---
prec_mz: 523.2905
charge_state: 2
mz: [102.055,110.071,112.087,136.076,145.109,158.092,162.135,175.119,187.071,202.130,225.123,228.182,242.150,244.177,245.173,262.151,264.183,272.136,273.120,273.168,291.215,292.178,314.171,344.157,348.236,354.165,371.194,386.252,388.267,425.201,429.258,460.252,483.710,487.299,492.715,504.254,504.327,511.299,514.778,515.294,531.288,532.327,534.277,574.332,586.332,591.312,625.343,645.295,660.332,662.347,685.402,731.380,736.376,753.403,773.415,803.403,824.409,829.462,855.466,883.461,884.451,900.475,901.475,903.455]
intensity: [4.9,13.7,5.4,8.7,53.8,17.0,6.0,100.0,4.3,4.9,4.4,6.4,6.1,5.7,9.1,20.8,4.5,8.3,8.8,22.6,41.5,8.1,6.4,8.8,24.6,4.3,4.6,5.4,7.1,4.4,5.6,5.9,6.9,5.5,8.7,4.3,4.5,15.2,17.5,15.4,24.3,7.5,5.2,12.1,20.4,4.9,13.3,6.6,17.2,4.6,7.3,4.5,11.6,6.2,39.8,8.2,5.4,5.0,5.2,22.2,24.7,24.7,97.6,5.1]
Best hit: [+144.1021]-QLEAVADR - 99%
Elemental formula: C41[13C]3H76N13[15N]O15; Theoretical neutral mass: 1044.5686 Da; Bonds covered: 6 of 7; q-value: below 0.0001; Protein match: Ubiquinone biosynthesis monooxygenase COQ6, mitochondrial (Coq6, Q8R1S0); Residues: 163-170; Observed mass: 1044.566 Da; Residues whose order the peaks leave open: A6-D7
Peaks accounted for: 175.119 = y1, 460.252 = y4, 531.288 = y5, 660.332 = y6, 773.415 = y7, 273.168 = b1, 386.252 = b2, 515.294 = b3, 586.332 = b4, 685.402 = b5, 158.092 = y1-NH3, 272.136 = y2-H2O, 273.120 = y2-NH3, 344.157 = y3-NH3, 245.173 = a1, 487.299 = a3, 514.778 = p-NH3^2, 242.150 = int. AVA, 314.171 = int. LEA, 371.194 = int. EAVA, 102.055 = imm E, 112.087 = imm R-NH3, 145.109 = tag ion

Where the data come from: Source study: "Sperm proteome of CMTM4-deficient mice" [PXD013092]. Taxonomy: Mus musculus. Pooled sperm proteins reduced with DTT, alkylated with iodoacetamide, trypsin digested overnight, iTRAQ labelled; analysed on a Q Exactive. Sample details: material: sperm; itraq mix: Cmtm4 knockout and wild type. The peptides result from digestion with trypsin. Data acquired on Q Exactive.